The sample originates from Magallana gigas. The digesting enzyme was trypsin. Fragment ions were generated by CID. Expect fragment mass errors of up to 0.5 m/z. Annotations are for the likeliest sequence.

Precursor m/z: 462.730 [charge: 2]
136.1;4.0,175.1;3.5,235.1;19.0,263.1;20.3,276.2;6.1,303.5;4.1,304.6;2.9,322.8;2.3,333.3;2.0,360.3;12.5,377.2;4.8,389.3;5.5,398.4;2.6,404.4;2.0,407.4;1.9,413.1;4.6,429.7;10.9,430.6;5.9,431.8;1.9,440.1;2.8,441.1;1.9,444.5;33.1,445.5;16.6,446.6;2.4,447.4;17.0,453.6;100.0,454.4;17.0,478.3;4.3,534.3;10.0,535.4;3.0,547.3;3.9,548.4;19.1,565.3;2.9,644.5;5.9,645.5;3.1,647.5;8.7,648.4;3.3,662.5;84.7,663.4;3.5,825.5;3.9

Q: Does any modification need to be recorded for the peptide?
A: No, none.

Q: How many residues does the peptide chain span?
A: Its length is 8 residues.

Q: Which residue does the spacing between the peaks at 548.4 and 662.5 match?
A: Between the peaks lies a gap of 114.1, matching asparagine (N), for which the residue mass is 114.0.

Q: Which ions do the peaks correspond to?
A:
175.1: y1
447.4: y4
548.4: y5
662.5: y6
825.5: y7
263.1: b2
377.2: b3
478.3: b4
565.3: b5
644.5: y6-H2O
547.3: b5-H2O
235.1: a2
360.3: y3 or b3-NH3
453.6: p-H2O++
136.1: imm(Y)
663.4: y6 iso1

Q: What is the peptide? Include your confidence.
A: VYNTSGQR (99%)